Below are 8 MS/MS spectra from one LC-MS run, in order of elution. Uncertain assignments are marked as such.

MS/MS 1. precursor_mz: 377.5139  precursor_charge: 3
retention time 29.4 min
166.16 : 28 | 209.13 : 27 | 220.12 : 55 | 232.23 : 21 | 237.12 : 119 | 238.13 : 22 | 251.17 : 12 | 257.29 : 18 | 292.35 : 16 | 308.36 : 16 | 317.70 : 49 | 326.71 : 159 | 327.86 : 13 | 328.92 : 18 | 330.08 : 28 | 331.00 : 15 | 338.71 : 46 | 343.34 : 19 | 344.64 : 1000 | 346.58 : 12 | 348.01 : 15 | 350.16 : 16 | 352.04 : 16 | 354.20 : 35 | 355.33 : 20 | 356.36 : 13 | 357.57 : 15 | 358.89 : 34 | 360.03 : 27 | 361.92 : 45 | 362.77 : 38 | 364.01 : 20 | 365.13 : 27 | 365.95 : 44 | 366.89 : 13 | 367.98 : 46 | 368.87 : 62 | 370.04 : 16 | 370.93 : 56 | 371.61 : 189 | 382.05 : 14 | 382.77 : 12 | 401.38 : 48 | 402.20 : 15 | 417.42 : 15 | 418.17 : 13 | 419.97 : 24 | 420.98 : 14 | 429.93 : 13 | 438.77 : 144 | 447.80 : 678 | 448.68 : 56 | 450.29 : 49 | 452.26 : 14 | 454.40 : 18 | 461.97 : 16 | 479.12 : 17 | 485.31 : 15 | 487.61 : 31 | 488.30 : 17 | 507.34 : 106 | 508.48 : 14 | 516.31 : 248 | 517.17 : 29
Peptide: VHIEIGPDGR, carrying a calcium ion in place of two protons (+37.947 Da) at an undetermined site
Certainty: probable, 90%
Other possibilities: none found
Assigned peaks: 232.23 y2, 447.80 y8²⁺, 516.31 y9²⁺, 237.12 b2, 438.77 y8-H2O²⁺, 507.34 y9-H2O²⁺, 209.13 a2, 344.64 b6²⁺ or y9³⁺, 371.61 parent-H2O³⁺

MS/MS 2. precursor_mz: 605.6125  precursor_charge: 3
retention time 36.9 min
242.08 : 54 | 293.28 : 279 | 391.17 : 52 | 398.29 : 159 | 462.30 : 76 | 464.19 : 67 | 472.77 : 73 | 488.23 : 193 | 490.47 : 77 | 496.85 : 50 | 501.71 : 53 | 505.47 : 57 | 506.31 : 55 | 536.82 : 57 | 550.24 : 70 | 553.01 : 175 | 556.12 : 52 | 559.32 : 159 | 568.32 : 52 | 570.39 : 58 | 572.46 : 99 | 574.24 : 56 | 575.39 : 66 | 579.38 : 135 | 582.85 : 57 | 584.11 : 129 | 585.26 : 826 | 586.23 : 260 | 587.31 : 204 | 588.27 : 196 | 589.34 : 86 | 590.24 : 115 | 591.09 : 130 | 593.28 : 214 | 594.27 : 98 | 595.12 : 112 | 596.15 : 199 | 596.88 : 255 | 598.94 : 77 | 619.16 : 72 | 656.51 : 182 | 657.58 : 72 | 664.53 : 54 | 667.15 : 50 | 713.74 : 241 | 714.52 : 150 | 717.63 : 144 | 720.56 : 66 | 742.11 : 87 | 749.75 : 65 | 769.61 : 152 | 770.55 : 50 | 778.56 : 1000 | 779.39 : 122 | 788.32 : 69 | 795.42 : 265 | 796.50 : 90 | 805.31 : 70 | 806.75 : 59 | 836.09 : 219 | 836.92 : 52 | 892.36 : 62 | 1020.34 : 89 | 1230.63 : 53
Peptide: (+57.02)-SDEDDWSKPLPPSER
Certainty: uncertain, 60%
Other possibilities: SD(+57.02)EDDWSKPLPPSER, outside chance, 10%
These differ only in where the modification sits.
Assigned peaks under the best match: 391.17 y3, 488.23 y4, 585.26 y5, 293.28 y5²⁺, 795.42 y7, 398.29 y7²⁺, 462.30 y8²⁺, 598.94 y10²⁺, 656.51 y11²⁺, 713.74 y12²⁺, 778.56 y13²⁺, 836.09 y14²⁺, 619.16 b5, 805.31 b6, 892.36 b7, 1020.34 b8, 559.32 b9²⁺, 1230.63 b10, 664.53 b11²⁺, 568.32 y5-NH3, 496.85 y9-H2O²⁺, 242.08 b2-H2O, 501.71 b8-H2O²⁺, 550.24 b9-H2O²⁺, 586.23 y5 iso1, 796.50 y7 iso1

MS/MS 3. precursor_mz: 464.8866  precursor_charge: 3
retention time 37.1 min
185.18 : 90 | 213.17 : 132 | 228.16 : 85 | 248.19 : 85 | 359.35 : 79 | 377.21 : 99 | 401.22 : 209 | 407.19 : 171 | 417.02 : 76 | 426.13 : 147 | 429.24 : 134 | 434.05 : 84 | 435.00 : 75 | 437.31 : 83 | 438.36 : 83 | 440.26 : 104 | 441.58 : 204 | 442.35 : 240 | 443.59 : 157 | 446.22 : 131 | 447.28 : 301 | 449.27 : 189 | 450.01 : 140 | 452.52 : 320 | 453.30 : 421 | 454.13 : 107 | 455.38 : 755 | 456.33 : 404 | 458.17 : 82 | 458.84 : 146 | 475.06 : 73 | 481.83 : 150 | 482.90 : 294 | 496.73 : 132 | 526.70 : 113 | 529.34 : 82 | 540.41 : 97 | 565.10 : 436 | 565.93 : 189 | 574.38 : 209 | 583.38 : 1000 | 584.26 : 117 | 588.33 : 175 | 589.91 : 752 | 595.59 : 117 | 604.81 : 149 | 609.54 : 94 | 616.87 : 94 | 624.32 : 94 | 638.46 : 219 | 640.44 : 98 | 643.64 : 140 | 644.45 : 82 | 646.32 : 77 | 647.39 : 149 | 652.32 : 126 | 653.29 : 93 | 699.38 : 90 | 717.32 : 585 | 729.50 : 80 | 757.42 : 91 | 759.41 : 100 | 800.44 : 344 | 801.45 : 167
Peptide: VQISPDSGGLPER with a calcium ion in place of two protons (+37.947 Da); the site is not settled
Certainty: probable, 90%
Other possibilities: none found
Assigned peaks: 377.21 y7²⁺, 583.38 y11²⁺, 647.39 y12²⁺, 228.16 b2, 640.44 b6, 526.70 y10²⁺ or b11²⁺

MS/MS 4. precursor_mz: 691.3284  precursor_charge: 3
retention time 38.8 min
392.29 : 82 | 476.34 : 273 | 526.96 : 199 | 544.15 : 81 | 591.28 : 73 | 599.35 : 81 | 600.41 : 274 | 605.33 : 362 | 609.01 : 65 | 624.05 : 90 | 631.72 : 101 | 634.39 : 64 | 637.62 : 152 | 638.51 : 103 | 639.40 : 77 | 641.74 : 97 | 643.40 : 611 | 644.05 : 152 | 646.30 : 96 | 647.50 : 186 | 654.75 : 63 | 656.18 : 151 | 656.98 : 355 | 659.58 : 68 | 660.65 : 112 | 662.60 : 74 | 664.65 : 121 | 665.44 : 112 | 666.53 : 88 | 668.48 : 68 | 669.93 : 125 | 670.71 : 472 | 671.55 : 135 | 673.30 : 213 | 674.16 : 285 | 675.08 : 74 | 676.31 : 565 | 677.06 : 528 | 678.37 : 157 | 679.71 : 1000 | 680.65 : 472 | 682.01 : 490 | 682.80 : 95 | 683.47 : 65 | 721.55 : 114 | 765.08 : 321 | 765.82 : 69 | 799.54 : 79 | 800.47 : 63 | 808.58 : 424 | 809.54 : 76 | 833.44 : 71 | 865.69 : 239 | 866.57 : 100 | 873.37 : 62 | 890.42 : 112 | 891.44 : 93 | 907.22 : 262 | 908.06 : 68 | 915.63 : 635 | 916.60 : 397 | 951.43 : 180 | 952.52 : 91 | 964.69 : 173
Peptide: (+57.02)-SPTNSSEIFTPAHEENVR
Certainty: favoured, 70%
Other possibilities: none found
Assigned peaks: 646.30 y5, 392.29 y6²⁺, 951.43 y8, 526.96 y9²⁺, 600.41 y10²⁺, 656.98 y11²⁺, 721.55 y12²⁺, 765.08 y13²⁺, 808.58 y14²⁺, 865.69 y15²⁺, 964.69 y17²⁺, 643.40 y17³⁺, 544.15 b5, 873.37 b8, 591.28 y10-H2O²⁺, 799.54 y14-H2O²⁺, 952.52 y8 iso1

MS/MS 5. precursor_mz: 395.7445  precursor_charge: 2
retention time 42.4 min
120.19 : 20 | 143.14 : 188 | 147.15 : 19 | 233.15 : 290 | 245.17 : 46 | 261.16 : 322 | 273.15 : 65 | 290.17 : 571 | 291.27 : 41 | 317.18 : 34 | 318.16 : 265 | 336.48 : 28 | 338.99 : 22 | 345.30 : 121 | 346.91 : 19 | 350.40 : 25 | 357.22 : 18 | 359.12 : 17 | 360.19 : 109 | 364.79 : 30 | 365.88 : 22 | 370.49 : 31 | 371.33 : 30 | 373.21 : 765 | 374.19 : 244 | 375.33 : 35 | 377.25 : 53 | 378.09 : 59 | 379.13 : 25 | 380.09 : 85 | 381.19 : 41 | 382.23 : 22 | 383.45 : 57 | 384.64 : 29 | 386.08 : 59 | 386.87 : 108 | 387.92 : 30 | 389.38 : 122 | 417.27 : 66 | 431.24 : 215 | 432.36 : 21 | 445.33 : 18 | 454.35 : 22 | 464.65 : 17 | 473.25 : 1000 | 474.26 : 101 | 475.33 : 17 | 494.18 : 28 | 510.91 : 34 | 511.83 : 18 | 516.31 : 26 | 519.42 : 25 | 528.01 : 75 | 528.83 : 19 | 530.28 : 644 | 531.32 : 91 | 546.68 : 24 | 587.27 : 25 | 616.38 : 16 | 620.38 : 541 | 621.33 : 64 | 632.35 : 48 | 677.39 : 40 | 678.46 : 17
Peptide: (+57.02)-LFVIGGK
Certainty: favoured, 70%
Other possibilities: none found
Assigned peaks: 261.16 y3, 374.19 y4, 473.25 y5, 620.38 y6, 318.16 b2, 417.27 b3, 530.28 b4, 587.27 b5, 143.14 a1, 290.17 a2, 389.38 a3, 386.87 parent-H2O²⁺, 375.33 y4 iso1, 474.26 y5 iso1, 531.32 b4 iso1, 621.33 y6 iso1

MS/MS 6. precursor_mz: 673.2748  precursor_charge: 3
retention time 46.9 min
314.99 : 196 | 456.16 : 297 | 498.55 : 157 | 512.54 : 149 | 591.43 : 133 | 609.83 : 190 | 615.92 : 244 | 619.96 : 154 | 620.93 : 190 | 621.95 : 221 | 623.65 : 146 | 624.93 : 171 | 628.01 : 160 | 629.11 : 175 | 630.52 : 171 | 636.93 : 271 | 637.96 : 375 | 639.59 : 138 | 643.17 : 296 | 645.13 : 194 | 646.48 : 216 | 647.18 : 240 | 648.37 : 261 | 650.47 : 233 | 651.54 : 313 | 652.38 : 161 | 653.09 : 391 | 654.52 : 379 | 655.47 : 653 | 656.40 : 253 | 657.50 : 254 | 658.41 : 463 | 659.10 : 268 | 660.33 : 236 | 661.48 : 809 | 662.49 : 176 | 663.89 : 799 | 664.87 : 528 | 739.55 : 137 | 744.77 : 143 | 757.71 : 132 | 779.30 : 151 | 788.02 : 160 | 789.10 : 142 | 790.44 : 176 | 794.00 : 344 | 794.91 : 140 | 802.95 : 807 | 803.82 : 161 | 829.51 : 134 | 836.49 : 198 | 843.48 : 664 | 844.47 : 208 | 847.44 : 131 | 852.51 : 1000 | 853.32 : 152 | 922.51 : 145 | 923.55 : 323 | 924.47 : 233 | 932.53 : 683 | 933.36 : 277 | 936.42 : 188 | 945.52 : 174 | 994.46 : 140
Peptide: GPC(+57.02)VSENEIGTGGTC(+57.02)QWK and a calcium ion in place of two protons (+37.947 Da), position not fixed by the fragments
Certainty: probable, 90%
Other possibilities: none found
Assigned peaks: 836.49 y7, 994.46 y9, 637.96 y11²⁺, 802.95 y14²⁺, 852.51 y15²⁺, 932.53 y16²⁺, 314.99 b3, 843.48 b16²⁺, 936.42 b17²⁺, 779.30 y6 or b15²⁺

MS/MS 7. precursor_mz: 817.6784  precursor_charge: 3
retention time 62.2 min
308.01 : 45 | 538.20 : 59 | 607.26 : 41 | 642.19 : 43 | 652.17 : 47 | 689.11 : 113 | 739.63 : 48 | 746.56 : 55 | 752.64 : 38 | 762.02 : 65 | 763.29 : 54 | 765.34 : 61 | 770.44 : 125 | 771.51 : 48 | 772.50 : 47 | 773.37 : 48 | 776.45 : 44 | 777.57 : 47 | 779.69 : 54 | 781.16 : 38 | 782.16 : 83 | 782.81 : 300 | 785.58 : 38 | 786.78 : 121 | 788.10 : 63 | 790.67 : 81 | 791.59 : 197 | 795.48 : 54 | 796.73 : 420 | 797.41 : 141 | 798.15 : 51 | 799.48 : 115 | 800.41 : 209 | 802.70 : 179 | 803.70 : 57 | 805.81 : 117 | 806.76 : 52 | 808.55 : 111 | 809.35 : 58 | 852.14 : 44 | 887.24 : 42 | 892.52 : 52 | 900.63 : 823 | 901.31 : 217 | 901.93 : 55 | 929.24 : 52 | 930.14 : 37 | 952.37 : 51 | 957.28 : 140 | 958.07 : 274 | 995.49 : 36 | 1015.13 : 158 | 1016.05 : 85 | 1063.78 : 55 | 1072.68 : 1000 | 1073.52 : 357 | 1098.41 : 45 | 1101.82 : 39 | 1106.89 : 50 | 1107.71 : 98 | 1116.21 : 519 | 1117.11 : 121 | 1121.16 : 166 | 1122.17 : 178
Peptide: (+57.02)-YSDDNPYYNYYDTYERPR
Certainty: outside chance, 35%
Other possibilities: none found
Assigned peaks: 689.11 y10²⁺, 770.44 y11²⁺, 852.14 y12²⁺, 900.63 y13²⁺, 957.28 y14²⁺, 1015.13 y15²⁺, 1072.68 y16²⁺, 1116.21 y17²⁺, 308.01 b2, 538.20 b4, 652.17 b5

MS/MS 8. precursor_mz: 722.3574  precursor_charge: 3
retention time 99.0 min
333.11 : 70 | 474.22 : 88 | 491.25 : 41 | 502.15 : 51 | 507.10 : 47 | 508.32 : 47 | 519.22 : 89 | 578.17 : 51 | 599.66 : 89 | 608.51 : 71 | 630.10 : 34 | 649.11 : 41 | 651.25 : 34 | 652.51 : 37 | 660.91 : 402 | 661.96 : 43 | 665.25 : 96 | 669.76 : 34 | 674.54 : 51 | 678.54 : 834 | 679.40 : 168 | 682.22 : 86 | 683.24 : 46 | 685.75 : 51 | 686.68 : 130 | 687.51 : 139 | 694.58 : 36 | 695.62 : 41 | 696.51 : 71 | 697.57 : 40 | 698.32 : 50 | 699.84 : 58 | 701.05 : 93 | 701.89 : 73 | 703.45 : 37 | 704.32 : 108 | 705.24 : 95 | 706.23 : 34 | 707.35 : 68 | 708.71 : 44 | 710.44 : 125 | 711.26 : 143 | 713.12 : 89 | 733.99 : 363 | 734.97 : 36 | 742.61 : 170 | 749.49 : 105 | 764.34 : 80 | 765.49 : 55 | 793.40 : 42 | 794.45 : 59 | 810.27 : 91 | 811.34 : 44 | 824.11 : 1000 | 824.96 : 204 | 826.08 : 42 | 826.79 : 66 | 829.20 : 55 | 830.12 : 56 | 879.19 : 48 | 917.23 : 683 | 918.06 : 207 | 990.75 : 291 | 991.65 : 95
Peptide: ANFWYQPSFH(+57.02)GVDLSALR
Certainty: favoured, 65%
Other possibilities: none found
Assigned peaks: 678.54 y12²⁺, 742.61 y13²⁺, 824.11 y14²⁺, 917.23 y15²⁺, 990.75 y16²⁺, 660.91 y16³⁺, 333.11 b3, 519.22 b4, 682.22 b5, 810.27 b6, 665.25 b5-NH3, 683.24 b5 iso1, 811.34 b6 iso1

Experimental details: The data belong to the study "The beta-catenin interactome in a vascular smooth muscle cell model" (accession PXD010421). Origin (species): Rattus norvegicus. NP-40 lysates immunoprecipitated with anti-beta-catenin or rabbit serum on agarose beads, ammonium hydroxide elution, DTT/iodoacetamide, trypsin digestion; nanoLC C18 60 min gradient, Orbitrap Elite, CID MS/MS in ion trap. Sample conditions: strain: A10 (ATCC CRL-1476); material: aortic vascular smooth muscle cells; medium: high glucose DMEM with 10% fetal bovine serum; treatment: rabbit serum control pull-down; extract: immunoprecipitate eluate. Enzyme used for proteolysis: trypsin. Peptides were fragmented with CID and the spectra were recorded on LTQ Orbitrap Elite. Fragment m/z values are accurate only to about 0.5.